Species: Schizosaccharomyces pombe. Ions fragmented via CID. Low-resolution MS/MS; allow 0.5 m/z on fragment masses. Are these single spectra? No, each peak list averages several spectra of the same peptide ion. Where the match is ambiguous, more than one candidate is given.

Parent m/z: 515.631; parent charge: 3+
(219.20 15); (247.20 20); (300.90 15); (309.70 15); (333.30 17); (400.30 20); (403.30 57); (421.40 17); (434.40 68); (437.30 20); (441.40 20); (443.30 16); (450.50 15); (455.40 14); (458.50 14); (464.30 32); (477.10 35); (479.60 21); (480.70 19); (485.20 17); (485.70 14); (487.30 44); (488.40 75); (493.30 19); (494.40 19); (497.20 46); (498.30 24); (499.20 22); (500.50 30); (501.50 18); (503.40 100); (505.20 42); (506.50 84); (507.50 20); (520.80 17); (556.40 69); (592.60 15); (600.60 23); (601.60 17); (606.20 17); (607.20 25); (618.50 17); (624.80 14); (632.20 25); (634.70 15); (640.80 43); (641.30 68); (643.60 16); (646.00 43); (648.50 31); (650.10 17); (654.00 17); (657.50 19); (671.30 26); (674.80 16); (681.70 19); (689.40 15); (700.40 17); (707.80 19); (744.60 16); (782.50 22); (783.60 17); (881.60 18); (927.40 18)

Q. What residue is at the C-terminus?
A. Arginine, symbol R.

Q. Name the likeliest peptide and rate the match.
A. FVLNTAPLAIATTGR
Reliability: 99%
Alternative assignments: none in contention

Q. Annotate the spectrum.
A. 556.40 b11^2+; 434.40 y4; 505.20 y5; 464.30 b9^2+; 648.50 b13-H2O^2+; 247.20 b2; 657.50 b13^2+; 927.40 b9; 333.30 y3; 618.50 y6; 520.80 b10^2+; 650.10 y13^2+; 689.40 y7; 450.50 y9^2+; 485.70 y10^2+

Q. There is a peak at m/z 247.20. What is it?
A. The peak at m/z 247.20 is the ion b2, which here means the first 2 residues (FV), charge 1+.